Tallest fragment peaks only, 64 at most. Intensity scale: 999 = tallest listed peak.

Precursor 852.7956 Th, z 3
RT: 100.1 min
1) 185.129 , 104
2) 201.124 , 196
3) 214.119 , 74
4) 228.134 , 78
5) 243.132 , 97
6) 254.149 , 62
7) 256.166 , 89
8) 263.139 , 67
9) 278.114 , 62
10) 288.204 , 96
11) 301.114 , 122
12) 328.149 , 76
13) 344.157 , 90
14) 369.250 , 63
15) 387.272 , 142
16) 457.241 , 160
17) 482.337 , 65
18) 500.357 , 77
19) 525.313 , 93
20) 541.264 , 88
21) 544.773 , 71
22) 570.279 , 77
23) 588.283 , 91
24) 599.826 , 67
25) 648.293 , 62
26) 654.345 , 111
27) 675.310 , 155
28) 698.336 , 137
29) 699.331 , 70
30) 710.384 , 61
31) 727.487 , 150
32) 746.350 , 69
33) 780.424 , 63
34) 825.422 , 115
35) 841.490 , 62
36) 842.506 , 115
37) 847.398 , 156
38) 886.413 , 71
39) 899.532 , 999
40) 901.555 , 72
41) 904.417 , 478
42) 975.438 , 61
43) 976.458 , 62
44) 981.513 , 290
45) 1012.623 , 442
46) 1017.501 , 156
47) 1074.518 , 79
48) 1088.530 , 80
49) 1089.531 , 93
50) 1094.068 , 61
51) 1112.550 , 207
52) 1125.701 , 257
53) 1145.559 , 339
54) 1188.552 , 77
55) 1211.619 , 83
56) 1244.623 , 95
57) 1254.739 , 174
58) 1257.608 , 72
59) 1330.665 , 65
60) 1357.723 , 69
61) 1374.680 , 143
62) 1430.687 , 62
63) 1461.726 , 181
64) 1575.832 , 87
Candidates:
1) TVGNEIALALLSYVMGVDNAHQLK | 90%
Chemical formula: C113H186N30O35S | Calculated mass: 2555.3418 Da | Mass error: +9.1 ppm | Intensity explained: 18% | Bonds covered: 9 of 23 | Observed mass: 2555.365 Da
Assignments: 981.513 is y9 | 1112.550 is y10 | 201.124 is b2 | 1461.726 is y13 | 1374.680 is y12 | 825.422 is y7 | 525.313 is y4 | 1575.832 is b15 | 1211.619 is y11 | 780.424 is b8-H2O | 710.384 is y6
Apparently also in the isolation window: VNPTELEQYNIEILGDNLIVIR, charge 3, m/z 852.47; its peaks: 214.119 is b2 | 288.204 is y2 | 387.272 is y3 | 500.357 is y4 | 541.264 is b5 | 654.345 is b6 | 842.506 is y7 | 899.532 is y8 | 1125.701 is y10 | 1188.552 is b10 | 1254.739 is y11 | 1430.687 is b12

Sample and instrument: Protease for the digest: trypsin. Ions fragmented via HCD.